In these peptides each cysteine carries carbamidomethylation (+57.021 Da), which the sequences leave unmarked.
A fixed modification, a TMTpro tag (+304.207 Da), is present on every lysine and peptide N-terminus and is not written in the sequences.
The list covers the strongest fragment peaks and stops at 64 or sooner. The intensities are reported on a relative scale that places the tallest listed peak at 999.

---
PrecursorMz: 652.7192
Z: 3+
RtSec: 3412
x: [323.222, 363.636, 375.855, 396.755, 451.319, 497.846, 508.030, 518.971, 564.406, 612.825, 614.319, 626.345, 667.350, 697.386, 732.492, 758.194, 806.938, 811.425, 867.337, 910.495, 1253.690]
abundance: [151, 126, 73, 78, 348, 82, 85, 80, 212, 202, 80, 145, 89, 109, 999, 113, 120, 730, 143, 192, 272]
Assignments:
451.319 → y1
564.406 → y2
626.345 → b3
697.386 → b4
732.492 → y4
811.425 → b5
910.495 → b6
Best match: SSFANVAAATPAIK - 99%
Mods: only the fixed ones | Calculated monoisotopic mass: 1955.1337 Da | Error: +1.1 ppm | Cleavages seen: 7 of 13 | Protein match: Death-inducer obliterator 1 (DIDO1, Q9BTC0) | Location: 571-584 | Order not fixed by the main ion series: S1-F3, A7-T10, P11-A12

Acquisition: Species: Homo sapiens. Recorded for this sample: run type: fraction series; extract: whole proteome (no phospho-enrichment); tmt channels: vehicle (DMSO) or ALK inhibitor (AL1), monoculture or coculture with fibroblasts, 4 replicates each; fraction: 21. Enzyme: trypsin. Instrument for these spectra: Q Exactive.